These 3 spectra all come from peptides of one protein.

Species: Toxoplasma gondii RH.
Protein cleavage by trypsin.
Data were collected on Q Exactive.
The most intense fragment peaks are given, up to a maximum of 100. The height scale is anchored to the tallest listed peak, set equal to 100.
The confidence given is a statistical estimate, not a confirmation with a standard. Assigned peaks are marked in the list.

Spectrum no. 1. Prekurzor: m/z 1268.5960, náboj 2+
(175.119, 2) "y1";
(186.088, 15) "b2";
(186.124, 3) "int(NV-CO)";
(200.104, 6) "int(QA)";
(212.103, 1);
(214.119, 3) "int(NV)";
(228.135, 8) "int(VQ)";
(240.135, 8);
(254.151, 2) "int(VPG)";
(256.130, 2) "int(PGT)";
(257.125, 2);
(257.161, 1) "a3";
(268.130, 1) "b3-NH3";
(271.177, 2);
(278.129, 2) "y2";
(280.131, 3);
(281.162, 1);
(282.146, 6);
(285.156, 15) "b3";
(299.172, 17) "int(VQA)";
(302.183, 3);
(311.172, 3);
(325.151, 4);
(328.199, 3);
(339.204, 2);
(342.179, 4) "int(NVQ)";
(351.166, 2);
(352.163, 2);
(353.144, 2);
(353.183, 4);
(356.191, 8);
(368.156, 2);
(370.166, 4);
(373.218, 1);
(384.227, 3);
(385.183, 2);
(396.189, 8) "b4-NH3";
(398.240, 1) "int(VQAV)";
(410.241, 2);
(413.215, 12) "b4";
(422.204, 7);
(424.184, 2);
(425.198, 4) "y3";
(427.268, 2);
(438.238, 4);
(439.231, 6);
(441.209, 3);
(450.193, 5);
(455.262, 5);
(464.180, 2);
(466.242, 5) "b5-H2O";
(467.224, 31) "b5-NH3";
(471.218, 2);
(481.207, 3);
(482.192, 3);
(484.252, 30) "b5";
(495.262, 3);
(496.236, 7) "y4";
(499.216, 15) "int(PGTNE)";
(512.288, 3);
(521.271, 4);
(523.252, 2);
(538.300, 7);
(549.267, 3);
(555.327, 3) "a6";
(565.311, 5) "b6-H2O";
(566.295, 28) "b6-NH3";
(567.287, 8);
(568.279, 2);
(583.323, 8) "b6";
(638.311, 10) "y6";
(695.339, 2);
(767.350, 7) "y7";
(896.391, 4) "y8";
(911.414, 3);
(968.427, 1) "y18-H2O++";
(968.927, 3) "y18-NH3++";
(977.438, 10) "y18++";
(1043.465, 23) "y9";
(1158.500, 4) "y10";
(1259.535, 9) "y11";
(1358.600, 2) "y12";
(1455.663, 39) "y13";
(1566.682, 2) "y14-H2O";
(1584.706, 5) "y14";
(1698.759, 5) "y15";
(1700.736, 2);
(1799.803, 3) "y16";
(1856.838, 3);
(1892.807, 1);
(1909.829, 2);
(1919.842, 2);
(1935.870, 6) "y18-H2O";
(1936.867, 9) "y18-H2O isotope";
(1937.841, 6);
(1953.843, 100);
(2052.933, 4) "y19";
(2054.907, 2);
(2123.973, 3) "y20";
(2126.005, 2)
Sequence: ANVQAVPGTNEPVTDFEEAAAFCR - 98%

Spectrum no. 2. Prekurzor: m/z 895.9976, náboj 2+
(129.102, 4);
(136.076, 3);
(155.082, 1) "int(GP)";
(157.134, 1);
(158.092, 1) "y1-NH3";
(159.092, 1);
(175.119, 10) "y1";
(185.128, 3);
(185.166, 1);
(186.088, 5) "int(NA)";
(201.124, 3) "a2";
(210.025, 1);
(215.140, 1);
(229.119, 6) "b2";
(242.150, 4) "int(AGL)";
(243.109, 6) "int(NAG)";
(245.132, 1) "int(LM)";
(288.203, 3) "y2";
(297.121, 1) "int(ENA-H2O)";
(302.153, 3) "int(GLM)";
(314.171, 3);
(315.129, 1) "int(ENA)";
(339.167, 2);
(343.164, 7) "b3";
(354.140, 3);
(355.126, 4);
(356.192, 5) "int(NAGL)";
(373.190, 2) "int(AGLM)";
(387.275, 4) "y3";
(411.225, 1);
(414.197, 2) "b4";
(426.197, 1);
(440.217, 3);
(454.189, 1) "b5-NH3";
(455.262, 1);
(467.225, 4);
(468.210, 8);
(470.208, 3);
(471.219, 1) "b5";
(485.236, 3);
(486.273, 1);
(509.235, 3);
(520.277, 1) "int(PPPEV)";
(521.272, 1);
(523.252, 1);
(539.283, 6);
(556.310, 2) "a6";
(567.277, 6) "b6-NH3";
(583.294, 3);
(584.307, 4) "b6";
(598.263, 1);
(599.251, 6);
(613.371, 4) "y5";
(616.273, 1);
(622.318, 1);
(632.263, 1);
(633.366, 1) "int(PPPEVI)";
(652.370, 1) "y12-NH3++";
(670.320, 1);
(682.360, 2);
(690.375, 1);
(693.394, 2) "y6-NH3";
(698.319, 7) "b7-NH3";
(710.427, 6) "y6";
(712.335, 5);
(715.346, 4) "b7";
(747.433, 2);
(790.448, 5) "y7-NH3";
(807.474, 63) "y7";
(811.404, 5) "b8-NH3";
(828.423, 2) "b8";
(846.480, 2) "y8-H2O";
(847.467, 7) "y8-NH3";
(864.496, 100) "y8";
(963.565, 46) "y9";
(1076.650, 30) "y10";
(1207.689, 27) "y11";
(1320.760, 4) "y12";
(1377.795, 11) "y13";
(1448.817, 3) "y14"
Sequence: VENAGLMLVGPPPEVIR - 99%

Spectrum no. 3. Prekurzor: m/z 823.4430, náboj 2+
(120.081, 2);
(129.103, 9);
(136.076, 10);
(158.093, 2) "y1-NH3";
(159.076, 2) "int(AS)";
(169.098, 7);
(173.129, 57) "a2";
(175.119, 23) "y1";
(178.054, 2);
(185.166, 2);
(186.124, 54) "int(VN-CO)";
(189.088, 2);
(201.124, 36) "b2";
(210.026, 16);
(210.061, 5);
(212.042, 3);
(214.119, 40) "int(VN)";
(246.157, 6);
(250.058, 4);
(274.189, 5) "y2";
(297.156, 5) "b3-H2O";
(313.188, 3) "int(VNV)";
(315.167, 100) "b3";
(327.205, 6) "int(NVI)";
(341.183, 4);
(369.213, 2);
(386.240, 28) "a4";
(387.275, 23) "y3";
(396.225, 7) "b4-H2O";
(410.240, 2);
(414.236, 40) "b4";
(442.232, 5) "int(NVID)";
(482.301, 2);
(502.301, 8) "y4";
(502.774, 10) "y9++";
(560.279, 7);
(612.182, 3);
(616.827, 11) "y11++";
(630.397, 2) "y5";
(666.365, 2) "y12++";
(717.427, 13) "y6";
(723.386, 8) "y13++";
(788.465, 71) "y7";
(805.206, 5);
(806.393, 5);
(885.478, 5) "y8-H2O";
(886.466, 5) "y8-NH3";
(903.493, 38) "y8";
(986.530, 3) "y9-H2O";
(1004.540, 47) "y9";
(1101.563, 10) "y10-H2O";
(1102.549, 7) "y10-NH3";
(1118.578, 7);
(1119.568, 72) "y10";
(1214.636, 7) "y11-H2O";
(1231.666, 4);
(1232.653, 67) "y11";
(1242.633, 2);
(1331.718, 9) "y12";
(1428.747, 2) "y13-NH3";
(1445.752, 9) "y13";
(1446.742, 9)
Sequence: TVNVIDTN(deam)ASKDIVR - 99%

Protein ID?
pyruvate carboxylase (BN1205_032410, V4YQK1).

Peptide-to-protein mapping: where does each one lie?
VENAGLMLVGPPPEVIR (304-320), ANVQAVPGTNEPVTDFEEAAAFCR (335-358), TVNVIDTNASKDIVR (1299-1313).

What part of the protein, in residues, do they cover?
They cover 4% of the protein, 56 of its 1391 residues.